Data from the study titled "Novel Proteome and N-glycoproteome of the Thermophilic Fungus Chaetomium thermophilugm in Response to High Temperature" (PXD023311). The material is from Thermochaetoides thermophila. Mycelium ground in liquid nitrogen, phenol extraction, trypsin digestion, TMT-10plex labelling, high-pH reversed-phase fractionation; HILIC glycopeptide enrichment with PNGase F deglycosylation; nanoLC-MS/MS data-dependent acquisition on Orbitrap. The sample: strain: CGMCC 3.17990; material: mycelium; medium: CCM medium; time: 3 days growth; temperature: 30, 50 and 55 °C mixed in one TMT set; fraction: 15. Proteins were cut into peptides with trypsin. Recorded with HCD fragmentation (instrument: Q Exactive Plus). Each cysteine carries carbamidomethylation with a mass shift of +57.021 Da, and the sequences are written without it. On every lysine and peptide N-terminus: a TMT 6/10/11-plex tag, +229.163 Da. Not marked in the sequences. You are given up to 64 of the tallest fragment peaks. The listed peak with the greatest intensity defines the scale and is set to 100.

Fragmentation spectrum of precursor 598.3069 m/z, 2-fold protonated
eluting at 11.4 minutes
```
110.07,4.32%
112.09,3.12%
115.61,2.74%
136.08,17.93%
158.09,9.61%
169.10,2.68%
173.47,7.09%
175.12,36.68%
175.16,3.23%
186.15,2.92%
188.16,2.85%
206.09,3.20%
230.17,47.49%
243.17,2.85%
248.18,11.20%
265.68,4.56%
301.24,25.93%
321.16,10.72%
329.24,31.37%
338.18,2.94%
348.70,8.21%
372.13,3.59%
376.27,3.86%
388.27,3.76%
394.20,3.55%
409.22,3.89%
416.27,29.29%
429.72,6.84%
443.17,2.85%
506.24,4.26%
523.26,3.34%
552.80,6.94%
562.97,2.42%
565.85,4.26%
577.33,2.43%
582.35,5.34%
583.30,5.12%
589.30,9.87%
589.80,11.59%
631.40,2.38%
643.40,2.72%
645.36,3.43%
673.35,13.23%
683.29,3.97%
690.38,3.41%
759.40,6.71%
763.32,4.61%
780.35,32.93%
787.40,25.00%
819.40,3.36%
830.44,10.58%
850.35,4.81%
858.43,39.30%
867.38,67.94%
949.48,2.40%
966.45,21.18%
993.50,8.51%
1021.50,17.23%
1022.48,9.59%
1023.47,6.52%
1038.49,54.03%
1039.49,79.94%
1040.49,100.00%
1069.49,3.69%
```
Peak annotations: 175.12 (y1 +R); 338.18 (y2 +Y); 409.22 (y3 +A); 523.26 (y4 +N); 683.29 (y5 +C); 780.35 (y6 +P); 867.38 (y7 +S); 329.24 (b1 +V); 416.27 (b2 +S); 673.35 (b4 +PC); 787.40 (b5 +N); 858.43 (b6 +A); 1021.50 (b7 +Y); 158.09 (y1-NH3); 321.16 (y2-NH3); 506.24 (y4-NH3); 763.32 (y6-NH3); 850.35 (y7-NH3); 301.24 (a1); 388.27 (a2); 645.36 (a4); 759.40 (a5); 830.44 (a6); 993.50 (a7); 589.30 (p-H2O++); 589.80 (p-NH3++); 372.13 (internal-PCN); 443.17 (internal-PCNA); 112.09 (imm. R-NH3); 136.08 (imm. Y); 230.17 (intact tag)
Best candidate: VSPCNAYR
Confidence: confident, 99%
PTMs: only the fixed ones
Formula: C48[13C]4H83N14[15N]O15S
Matched intensity: 56%
Source protein: Aminotransferase-like protein (CTHT_0034100, G0S642)
Location: 187-194
Species: Chaetomium thermophilum
Observed mass: 1194.599 Da